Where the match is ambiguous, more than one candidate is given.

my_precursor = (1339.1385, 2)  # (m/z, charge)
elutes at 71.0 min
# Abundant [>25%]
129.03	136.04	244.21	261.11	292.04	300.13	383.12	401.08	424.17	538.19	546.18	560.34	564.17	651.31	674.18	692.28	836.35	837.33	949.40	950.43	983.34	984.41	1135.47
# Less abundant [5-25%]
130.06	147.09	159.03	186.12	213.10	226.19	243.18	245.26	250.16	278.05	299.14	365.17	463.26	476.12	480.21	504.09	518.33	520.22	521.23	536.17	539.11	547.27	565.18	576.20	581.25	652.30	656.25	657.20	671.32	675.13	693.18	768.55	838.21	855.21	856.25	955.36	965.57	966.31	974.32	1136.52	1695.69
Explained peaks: y1-H2O (129.03), immonium Y (136.04), y1 (147.09), immonium W (159.03), y2 (261.11), b2 (292.04), y3 (424.17), a4 (476.12), b4 (504.09), y4-H2O (520.22), y4-NH3 (521.23), y4 (538.19), y4+i (539.11), y5 (651.31), y5+i (652.30), b6-H2O (674.18), b6 (692.28), b6+i (693.18), y7 (836.35), b7 (855.21), b7+i (856.25), y8 (949.40), y8+i (950.43), a8 (955.36), b8-NH3 (966.31), b8 (983.34), y9 (1135.47), y9+i (1136.52)
Candidate: KYPDSTYQPNANYWLGQLNYNK (confidence 99%)
Molecular formula: C123H173N31O37 | Precursor mass error: +0.6 ppm | Backbone bonds with an ion: 13 of 21 | Observed mass: 2676.262 Da | Stretches of unproven order: K1-Y2, P3-D4, S5-T6, P9-Y13, G16-Q17

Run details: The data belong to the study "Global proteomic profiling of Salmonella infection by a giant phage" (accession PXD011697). The sample material stems from Salmonella phage SPN3US. Conditions of this sample: material: cells; medium: M9CA medium with glucose. The protease here was trypsin. Mass spectrometer used: Orbitrap Fusion Lumos. Expect fragment mass errors of up to 0.5 m/z.